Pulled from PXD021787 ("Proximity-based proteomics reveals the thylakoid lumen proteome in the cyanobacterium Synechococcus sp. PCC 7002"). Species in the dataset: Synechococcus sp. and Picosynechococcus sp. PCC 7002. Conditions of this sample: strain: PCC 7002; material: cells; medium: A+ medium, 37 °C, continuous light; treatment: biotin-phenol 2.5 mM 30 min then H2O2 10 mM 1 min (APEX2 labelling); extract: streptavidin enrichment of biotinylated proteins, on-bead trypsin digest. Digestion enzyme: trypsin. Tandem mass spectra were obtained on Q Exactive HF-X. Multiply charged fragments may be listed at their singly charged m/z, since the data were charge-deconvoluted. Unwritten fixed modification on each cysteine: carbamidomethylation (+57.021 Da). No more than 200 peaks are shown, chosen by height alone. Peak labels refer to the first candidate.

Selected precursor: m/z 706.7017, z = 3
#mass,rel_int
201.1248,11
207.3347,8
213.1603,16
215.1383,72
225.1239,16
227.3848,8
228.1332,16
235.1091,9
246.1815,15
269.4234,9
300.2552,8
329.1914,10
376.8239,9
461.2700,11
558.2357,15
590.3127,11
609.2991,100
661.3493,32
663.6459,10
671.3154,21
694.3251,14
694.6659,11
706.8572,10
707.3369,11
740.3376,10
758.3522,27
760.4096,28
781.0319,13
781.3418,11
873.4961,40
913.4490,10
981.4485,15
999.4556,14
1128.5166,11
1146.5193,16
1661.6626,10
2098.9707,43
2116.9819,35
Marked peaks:
mz,ion
873.4961,y9
661.3493,y7
760.4096,y8
758.3522,b7
671.3154,b6
1146.5193,b11
981.4485,b10-H2O
246.1815,y2
558.2357,b5
999.4556,b10
1128.5166,b11-H2O
590.3127,y6
461.2700,y5
740.3376,b7-H2O
Proposed sequence: M[+15.9949]VSH[+15.9949]ALSPGSFVLVAEGASVK
P(correct): 0.70
Neutral mass: 2117.083 Da